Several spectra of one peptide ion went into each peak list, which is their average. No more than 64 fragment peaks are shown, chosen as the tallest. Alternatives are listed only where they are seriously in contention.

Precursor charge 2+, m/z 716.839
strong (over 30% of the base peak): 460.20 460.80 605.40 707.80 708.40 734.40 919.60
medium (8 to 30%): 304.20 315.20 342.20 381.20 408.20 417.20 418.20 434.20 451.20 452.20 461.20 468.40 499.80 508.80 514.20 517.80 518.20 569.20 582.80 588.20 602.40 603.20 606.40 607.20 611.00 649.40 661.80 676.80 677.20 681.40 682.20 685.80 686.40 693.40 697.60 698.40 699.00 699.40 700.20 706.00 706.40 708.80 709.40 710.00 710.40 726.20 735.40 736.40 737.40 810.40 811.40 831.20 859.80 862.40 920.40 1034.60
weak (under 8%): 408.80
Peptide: Q(-17.03)TWDGKESTIER
Chance of being right: 99%
Molecular formula: C61H93N17O23 | Calculated monoisotopic mass: 1431.6630 Da
Annotated peaks:
304.20 y2
381.20 b3-H2O
417.20 y3
460.20 y8++
514.20 b4
518.20 y4
605.40 y5
606.40 y5 iso1
611.00 y10++
681.40 b6-H2O
707.80 precursor-H2O++
734.40 y6
735.40 y6 iso1
810.40 b7-H2O
862.40 y7
919.60 y8
920.40 y8 iso1
1034.60 y9

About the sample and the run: The sample was taken from Danio rerio. Fragmentation was done with CID. Fragments were measured at unit resolution, so match them within 0.5 m/z.